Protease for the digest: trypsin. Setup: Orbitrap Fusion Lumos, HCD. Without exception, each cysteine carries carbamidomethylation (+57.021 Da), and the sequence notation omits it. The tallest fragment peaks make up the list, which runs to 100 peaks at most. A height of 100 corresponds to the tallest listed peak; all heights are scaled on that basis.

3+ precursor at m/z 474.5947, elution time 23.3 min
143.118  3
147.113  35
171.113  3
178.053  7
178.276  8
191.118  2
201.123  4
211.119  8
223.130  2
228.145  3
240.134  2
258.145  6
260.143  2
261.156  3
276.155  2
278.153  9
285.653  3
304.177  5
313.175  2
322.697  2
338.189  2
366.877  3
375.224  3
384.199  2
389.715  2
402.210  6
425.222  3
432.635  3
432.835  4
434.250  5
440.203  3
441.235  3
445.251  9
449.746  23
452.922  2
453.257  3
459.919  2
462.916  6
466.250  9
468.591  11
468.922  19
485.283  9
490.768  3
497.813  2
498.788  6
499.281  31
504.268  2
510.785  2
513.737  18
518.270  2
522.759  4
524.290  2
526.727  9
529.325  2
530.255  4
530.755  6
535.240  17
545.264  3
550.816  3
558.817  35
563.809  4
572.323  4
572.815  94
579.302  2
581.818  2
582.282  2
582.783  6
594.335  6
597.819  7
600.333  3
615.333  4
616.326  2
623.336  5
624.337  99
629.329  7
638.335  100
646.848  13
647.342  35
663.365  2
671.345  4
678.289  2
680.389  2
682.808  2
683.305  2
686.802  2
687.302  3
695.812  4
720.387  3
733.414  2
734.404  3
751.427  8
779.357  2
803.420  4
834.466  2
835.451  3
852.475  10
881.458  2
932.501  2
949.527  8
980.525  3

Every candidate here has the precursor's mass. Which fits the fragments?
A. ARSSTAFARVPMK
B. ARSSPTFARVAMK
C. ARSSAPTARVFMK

Which one? C, ARSSAPTARVFMK. b and y ion matches: 9 for A, 8 for B and 18 for C.

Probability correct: 0.99
Interpreted peaks: y(1) at 147.113, y(2) at 278.153, y(3) at 425.222, y(4) at 524.290, y(5) at 680.389, y(6) at 751.427, y(7) at 852.475, y(8) at 949.527, y(9)^2 at 510.785, y(11)^2 at 597.819, b(2) at 228.145, b(4) at 402.210, b(6)^2 at 285.653, b(7) at 671.345, b(9)^2 at 449.746, b(10)^2 at 499.281, b(11)^2 at 572.815, b(12)^2 at 638.335, y(2)-H2O at 260.143, y(5)-NH3 at 663.365, y(6)-NH3 at 734.404, y(7)-H2O at 834.466, y(7)-NH3 at 835.451, y(8)-NH3 at 932.501, b(2)-NH3 at 211.119, b(4)-H2O at 384.199, b(9)-NH3 at 881.458, b(9)-NH3^2 at 441.235, b(10)-NH3 at 980.525, b(10)-NH3^2 at 490.768, b(11)-H2O^2 at 563.809, b(12)-H2O^2 at 629.329, precursor-H2O^3 at 468.591, precursor-NH3^3 at 468.922